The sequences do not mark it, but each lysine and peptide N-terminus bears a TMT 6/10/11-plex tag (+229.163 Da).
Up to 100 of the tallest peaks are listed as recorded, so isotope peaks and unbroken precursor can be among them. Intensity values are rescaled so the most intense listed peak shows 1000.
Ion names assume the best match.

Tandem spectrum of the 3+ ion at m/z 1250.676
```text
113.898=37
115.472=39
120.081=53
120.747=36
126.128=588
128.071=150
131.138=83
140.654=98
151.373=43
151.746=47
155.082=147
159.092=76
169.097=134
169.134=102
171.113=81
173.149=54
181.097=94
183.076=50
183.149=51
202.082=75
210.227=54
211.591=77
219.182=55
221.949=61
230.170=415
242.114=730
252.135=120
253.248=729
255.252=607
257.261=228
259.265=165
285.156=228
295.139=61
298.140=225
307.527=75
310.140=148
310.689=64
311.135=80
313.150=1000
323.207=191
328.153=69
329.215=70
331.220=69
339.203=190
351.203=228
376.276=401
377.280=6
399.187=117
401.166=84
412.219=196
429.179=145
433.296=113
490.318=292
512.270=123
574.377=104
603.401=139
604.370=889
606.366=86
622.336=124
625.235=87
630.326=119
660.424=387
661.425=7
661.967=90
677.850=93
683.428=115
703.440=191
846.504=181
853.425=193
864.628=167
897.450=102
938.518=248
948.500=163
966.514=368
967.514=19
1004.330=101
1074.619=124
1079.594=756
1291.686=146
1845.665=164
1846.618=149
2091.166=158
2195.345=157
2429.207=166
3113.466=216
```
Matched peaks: imm F = 120.081 | tag reporter = 126.128 | tag reporter = 131.138 | imm W = 159.092 | whole tag = 230.170 | internal GLGG = 285.156 | internal PTE-H2O = 310.140 | internal PTE = 328.153 | b1 = 331.220 | y1 = 376.276 | y1 isotope = 377.280 | internal PTEA = 399.187 | y2 = 433.296 | y3 = 490.318 | internal PTEAL = 512.270 | y4 = 603.401 | b3 = 622.336 | y5 = 660.424 | y5 isotope = 661.425 | y6 = 846.504 | b6 = 853.425 | a7 = 938.518 | b7-H2O = 948.500 | b7 = 966.514 | b7 isotope = 967.514 | y8 = 1074.619 | b8 = 1079.594 | b10 = 1291.686
Rank 1: TYQSGSLLPDQGFLPTEALISEVEVWGLGGK
Probability: 90%
Bond coverage: 13 of 30 | Protein match: TLDc domain-containing protein (KIW84_052019, A0A9D5AEN9) | Observed mass: 3749.006 Da | Residues the ladder does not order: Y2-Q3, S4-S6, P9-D10, Q11-V23, E24-V25

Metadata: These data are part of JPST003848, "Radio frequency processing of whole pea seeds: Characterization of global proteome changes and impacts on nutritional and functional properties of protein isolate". Taxonomy: Lathyrus oleraceus subsp. oleraceus. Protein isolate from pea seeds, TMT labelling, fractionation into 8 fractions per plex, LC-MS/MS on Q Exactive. Experimental condition: material: seed protein isolate. Proteolytic enzyme: trypsin. Instrument = Q Exactive.